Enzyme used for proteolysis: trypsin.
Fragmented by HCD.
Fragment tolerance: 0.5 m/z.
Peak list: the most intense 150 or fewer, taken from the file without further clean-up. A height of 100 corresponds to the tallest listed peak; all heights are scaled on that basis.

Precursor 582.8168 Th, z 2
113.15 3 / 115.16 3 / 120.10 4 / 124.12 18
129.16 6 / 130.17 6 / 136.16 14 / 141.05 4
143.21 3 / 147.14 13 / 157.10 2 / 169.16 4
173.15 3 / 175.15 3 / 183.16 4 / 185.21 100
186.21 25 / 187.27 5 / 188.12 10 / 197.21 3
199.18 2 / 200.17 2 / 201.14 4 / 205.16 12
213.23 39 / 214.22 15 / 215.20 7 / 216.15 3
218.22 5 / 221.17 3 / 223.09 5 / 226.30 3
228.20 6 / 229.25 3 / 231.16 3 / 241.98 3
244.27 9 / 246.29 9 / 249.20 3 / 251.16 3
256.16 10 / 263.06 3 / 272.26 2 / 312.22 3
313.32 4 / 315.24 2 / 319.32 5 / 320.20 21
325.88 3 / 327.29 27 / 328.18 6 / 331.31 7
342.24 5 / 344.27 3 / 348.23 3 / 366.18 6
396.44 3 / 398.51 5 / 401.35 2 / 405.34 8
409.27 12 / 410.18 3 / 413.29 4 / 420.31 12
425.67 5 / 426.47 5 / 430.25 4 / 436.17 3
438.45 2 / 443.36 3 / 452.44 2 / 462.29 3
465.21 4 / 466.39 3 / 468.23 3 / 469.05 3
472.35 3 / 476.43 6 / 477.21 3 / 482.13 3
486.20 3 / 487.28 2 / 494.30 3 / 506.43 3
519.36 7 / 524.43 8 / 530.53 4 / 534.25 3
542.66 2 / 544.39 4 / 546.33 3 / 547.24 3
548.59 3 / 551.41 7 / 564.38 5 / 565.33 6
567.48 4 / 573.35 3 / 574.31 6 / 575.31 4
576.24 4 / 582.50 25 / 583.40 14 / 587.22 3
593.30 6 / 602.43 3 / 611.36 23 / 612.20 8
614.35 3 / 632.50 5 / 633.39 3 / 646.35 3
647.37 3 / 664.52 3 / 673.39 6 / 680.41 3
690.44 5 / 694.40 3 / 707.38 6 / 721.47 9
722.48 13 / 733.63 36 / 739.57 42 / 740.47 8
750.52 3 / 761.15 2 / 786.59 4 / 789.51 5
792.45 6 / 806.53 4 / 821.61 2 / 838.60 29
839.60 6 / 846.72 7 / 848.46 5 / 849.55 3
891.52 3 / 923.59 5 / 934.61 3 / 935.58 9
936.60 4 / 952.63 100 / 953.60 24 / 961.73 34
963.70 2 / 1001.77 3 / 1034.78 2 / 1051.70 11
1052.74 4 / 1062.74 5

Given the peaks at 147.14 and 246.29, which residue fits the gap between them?
For a gap of 99.15, the match is valine (V), with residue mass 99.07.

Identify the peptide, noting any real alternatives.
1) LVNVQSDYVK (prob. 99%)

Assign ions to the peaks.
185.21: a2+, 952.63: y8+, 739.57: y6+, 213.23: b2+, 838.60: y7+, 327.29: b3+, 953.60: y8+ iso1, 611.36: y5+, 136.16: immonium Y, 147.14: y1+, 722.48: y6-NH3+, 409.27: y3+ or b4-NH3+, 1051.70: y9+, 721.47: y6-H2O+, 246.29: y2+, 935.58: y8-NH3+, 740.47: y6+ iso1, 612.20: y5+ iso1, 524.43: y4+, 839.60: y7+ iso1, 1052.74: y9+ iso1, 936.60: y8-NH3+ iso1

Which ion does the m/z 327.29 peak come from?
m/z 327.29 is identified as b3+, representing the first 3 residues (LVN), charge 1+.

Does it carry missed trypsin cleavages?
None present.

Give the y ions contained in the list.
y1, y2, y4, y5, y6, y7, y8 and y9.